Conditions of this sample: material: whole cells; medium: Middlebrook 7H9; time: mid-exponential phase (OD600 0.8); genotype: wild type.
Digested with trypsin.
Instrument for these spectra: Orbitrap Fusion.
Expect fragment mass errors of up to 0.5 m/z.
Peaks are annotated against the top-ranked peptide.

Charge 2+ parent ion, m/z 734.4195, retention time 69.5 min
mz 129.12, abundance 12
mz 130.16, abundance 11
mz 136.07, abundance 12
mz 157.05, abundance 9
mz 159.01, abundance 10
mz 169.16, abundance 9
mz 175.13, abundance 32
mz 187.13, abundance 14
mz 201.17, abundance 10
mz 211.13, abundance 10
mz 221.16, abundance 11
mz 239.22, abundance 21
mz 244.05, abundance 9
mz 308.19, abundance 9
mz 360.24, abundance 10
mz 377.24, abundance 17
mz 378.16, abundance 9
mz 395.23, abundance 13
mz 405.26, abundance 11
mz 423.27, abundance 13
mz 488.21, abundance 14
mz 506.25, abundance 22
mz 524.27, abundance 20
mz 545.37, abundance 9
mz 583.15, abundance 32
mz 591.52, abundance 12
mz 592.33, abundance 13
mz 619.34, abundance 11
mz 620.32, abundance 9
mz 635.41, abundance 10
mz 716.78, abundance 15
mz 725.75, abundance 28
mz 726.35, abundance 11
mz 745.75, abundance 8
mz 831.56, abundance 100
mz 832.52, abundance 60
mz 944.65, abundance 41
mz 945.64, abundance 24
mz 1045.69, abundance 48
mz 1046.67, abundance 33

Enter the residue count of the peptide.
Number of residues: 13.

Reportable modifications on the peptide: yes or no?
The answer is no.

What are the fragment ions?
{"y1": 175.13, "y5": 635.41, "y7": 831.56, "y8": 944.65, "y9": 1045.69, "b2": 187.13, "b4": 423.27, "b5": 524.27, "b2-H2O": 169.16, "b4-H2O": 405.26, "b5-H2O": 506.25, "b6-H2O": 619.34, "a2": 159.01, "a4": 395.23, "precursor-H2O^2": 725.75, "immonium Y": 136.07, "y7 isotope": 832.52, "y8 isotope": 945.64, "y9 isotope": 1046.67}

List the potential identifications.
EGVHTLPVLYALR
Match confidence: confident

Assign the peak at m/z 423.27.
m/z 423.27 = b4; the first 4 residues (EGVH), charge 1+.

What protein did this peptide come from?
Bifunctional short chain isoprenyl diphosphate synthase (MSMEG_1133, A0QRI9), residues 239 to 251 (other genes whose proteins hold it: 1).

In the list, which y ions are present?
y1, y5, y7, y8 and y9.